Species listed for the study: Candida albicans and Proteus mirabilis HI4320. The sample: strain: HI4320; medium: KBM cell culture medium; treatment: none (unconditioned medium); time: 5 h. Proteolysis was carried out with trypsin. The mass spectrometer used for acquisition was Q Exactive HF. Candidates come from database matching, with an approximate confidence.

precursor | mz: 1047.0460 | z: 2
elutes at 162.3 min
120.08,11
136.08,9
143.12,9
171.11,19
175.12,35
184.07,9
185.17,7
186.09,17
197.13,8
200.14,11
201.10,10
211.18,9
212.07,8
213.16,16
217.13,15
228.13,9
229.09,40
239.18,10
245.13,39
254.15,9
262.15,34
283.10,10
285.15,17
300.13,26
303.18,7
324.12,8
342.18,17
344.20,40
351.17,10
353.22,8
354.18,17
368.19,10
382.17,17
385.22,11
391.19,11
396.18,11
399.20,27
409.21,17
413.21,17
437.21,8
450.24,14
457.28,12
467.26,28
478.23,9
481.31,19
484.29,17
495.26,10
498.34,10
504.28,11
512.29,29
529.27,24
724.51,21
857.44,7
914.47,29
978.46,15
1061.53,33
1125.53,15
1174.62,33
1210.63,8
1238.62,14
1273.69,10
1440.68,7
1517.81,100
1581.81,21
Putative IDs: {"VANNLPFVLFGGM(ox)NVLESR": 0.99}
Molecular formula: C94H149N25O27S
Share of listed intensity explained: 57%
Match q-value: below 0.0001
Organism: Proteus mirabilis
Measured neutral mass: 2092.077 Da
Order taken from the database: V1-A2, P6-V8, G11-V15
Fragment matches:
120.08 immonium F
143.12 a2
171.11 b2
175.12 y1
245.13 y2-NH3
262.15 y2
285.15 b3
300.13 int(ANN)
342.18 int(NNL)
344.20 int(PFV)
382.17 b4-NH3
391.19 y3
399.20 b4
413.21 int(ANNL)
457.28 int(LPFV)
484.29 a5
495.26 b5-NH3
504.28 y4
512.29 b5
857.44 y8-CH4SO
914.47 y9-CH4SO
978.46 y9
1125.53 y10
1174.62 y11-CH4SO
1238.62 y11
1273.69 y12-CH4SO
1517.81 y14-CH4SO
1581.81 y14